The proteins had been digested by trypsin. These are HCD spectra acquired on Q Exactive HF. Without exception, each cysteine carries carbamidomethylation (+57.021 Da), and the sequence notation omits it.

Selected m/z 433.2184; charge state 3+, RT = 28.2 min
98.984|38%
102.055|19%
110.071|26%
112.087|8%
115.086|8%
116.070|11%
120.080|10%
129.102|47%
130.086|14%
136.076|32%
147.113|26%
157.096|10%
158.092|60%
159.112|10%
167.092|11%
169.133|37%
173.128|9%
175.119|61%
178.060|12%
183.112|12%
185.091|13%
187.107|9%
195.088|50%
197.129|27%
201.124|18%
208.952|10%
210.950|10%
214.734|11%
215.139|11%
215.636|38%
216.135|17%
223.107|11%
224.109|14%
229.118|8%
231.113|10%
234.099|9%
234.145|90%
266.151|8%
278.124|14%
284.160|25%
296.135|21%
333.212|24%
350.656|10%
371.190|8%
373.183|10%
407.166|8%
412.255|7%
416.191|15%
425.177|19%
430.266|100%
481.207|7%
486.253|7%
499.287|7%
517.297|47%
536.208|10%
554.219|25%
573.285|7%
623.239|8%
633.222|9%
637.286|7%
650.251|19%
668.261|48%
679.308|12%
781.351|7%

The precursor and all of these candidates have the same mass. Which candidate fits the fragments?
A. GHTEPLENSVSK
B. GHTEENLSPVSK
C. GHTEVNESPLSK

GHTEENLSPVSK, listed as B.

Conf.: 0.99
Interpreted peaks:
| m/z | ion |
|---|---|
| 147.11 | y1 |
| 234.15 | y2 |
| 333.21 | y3 |
| 430.27 | y4 |
| 215.64 | y4++ |
| 517.30 | y5 |
| 195.09 | b2 |
| 296.14 | b3 |
| 425.18 | b4 |
| 554.22 | b5 |
| 668.26 | b6 |
| 781.35 | b7 |
| 129.10 | y1-H2O |
| 130.09 | y1-NH3 |
| 216.14 | y2-H2O |
| 412.26 | y4-H2O |
| 499.29 | y5-H2O |
| 278.12 | b3-H2O |
| 407.17 | b4-H2O |
| 536.21 | b5-H2O |
| 650.25 | b6-H2O |
| 167.09 | a2 |
| 157.10 | int SP-CO |
| 159.11 | int VS-CO |
| 169.13 | int PV-CO |
| 173.13 | int LS-CO |
| 183.11 | int LS-H2O |
| 185.09 | int SP |
| 187.11 | int VS |
| 197.13 | int PV |
| 201.12 | int LS |
| 266.15 | int SPV-H2O |
| 284.16 | int SPV |
| 371.19 | int SPVS |
| 102.06 | Imm-E |
| 110.07 | Imm-H |